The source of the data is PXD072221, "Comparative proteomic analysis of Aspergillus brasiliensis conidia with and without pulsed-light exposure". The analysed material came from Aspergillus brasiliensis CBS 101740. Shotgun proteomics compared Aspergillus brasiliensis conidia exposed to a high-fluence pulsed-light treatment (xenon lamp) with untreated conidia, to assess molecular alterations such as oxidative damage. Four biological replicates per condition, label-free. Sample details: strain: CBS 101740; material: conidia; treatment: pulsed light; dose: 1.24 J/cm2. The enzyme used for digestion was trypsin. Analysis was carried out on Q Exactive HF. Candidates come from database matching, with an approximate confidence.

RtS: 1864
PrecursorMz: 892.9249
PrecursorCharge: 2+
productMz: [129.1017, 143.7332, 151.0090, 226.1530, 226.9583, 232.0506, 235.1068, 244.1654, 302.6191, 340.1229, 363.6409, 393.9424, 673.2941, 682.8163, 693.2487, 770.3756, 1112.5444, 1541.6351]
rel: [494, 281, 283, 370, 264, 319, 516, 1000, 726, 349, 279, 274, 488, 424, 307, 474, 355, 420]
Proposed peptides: {"SFVSHDLTAGPGGEGEPK": "90%"}
Molecular formula: C77H117N21O28 | Calculated mass: 1783.8377 Da | Intensity explained: 59% | Source protein: Eukaryotic translation initiation factor 3 subunit B (PRT1, A0A1L9UT52) | Protein's organism: Aspergillus brasiliensis | Observed mass: 1783.835 Da | Order not shown by the fragments: S1-F2, V3-S4, H5-D6, L7-G10, G12-E16, P17-K18
Ion assignments: 244.1654 y2, 770.3756 y8, 682.8163 y14++, 235.1068 b2, 673.2941 b6, 1112.5444 b11, 129.1017 y1-H2O, 226.1530 y2-H2O, 340.1229 int SHD